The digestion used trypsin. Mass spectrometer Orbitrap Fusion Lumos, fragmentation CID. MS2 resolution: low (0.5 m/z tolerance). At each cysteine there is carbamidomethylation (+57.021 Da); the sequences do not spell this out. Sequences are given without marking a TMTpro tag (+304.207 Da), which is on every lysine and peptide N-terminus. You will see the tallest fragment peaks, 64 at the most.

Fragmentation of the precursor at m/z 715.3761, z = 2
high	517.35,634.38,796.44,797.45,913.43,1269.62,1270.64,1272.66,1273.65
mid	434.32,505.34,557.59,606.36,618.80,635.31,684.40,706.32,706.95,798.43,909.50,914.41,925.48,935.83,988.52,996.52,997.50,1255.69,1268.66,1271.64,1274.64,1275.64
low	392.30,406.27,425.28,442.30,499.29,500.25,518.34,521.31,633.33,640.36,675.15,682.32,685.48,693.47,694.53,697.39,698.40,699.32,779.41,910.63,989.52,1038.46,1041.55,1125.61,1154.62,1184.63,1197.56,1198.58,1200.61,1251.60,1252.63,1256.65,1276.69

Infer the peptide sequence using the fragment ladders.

The precursor sits at m/z 715.3761 with charge 2+, so the neutral mass is 1428.738 Da.

The y series goes from the C-terminus, and its starting value is water plus a proton (19.018):
y 442.30: +423.28 = a gap, not read here
y 699.32: +257.02 = a gap that may be A + W, or C(+57.02) + P, or E + Q, or R + T (this step gives no order)
y 796.44: +97.12 = P
y 925.48: +129.04 = E
y 996.52: +71.04 = A
From: last y ion; to: whole peptide (MH+); difference: 433.22 = E with the terminal +304.21

Reading the b ions from the N-terminus, with a proton (1.007) as the start:
b1 434.32: +433.31 = E with the terminal +304.21
b2 505.34: +71.02 = A
b3 634.38: +129.04 = E
b 988.52: +354.14 = a gap, not read here
b 1184.63: +196.11 = a gap that may be P + V (this step gives no order)
b 1255.69: +71.06 = A
Between the last b ion and the whole peptide (MH+ - H2O): 156.04 = R

Partial sequence: EAEP<gap 257.02><gap 196.11>AR.

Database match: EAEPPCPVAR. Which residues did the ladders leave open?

PC(+57.02) accounts for the 257.02 gap (calc. 257.083).
PV accounts for the 196.11 gap (calc. 196.121).
Its calculated mass is 1428.736 Da, and the precursor gives 1428.738.

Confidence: very high, 99%
Fragment assignments: 796.44 y7; 634.38 b3; 797.45 y7 M+1; 996.52 y9; 434.32 b1; 635.31 b3 M+1; 505.34 b2; 706.32 parent-H2O^2+; 988.52 b6; 606.36 a3; 1255.69 b9; 925.48 y8; 997.50 y9 M+1; 699.32 y6; 1256.65 b9 M+1; 442.30 y4; 779.41 y7-NH3; 989.52 b6 M+1; 1184.63 b8; 682.32 y6-NH3; 406.27 a1; 425.28 y4-NH3